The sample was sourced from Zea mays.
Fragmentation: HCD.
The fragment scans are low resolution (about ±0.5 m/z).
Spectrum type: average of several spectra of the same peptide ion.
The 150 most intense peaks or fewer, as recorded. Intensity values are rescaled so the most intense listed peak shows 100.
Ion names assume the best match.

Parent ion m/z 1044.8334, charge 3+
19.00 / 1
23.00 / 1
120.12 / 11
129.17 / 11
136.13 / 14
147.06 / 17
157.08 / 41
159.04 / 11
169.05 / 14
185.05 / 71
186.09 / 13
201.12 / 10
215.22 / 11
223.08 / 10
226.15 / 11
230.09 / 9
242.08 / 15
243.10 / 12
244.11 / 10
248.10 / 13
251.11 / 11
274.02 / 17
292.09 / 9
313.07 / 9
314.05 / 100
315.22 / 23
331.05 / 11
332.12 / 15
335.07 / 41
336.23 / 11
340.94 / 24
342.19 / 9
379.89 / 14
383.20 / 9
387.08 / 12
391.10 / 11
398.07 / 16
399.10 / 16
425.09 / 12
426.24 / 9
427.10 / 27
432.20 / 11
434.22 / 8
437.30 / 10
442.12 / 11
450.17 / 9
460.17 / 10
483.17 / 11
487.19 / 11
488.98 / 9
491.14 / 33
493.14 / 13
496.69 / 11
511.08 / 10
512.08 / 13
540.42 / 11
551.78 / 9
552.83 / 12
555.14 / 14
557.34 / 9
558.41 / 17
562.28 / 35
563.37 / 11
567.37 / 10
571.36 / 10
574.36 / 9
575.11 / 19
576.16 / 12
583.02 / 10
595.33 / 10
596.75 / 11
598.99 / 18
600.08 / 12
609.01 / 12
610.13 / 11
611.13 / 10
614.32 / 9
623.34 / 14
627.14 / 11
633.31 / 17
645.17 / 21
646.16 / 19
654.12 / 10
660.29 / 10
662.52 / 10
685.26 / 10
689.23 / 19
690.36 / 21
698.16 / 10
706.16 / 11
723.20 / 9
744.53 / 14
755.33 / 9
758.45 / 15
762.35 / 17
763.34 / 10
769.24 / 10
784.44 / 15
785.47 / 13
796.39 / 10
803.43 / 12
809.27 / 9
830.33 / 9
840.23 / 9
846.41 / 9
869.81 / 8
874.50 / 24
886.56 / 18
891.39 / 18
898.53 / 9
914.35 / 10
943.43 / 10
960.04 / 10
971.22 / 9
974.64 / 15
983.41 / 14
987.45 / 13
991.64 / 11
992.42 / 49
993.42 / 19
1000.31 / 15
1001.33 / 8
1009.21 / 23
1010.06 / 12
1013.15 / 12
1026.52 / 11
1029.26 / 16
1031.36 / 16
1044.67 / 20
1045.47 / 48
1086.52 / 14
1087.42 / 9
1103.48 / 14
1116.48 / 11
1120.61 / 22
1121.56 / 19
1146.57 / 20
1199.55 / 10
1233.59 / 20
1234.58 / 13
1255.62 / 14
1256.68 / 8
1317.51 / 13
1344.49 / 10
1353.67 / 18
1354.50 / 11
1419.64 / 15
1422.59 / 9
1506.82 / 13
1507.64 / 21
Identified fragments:
136.13	immonium Y
147.06	y1
157.08	a2
185.05	b2
230.09	y2-H2O
248.10	y2
314.05	b3
335.07	y3
427.10	b4
434.22	y4
491.14	y5
562.28	y6
563.37	y6 13C
595.33	b6
633.31	y7
762.35	y8
763.34	y8 13C
891.39	y9
983.41	b9-H2O
992.42	y10
993.42	y10 13C
1009.21	y20++
1103.48	y11-NH3
1116.48	b10
1120.61	y11
1233.59	y12
1234.58	y12 13C
1353.67	y26++
1419.64	y14
Sequence: ALEIPAYQDN[Deamidated]PQDGISGELQTEEAAGVSTK - fair; ALEIPAYQ[Deamidated]DNPQDGISGELQTEEAAGVSTK - speculative; ALEIPAYQDNPQ[Deamidated]DGISGELQTEEAAGVSTK - speculative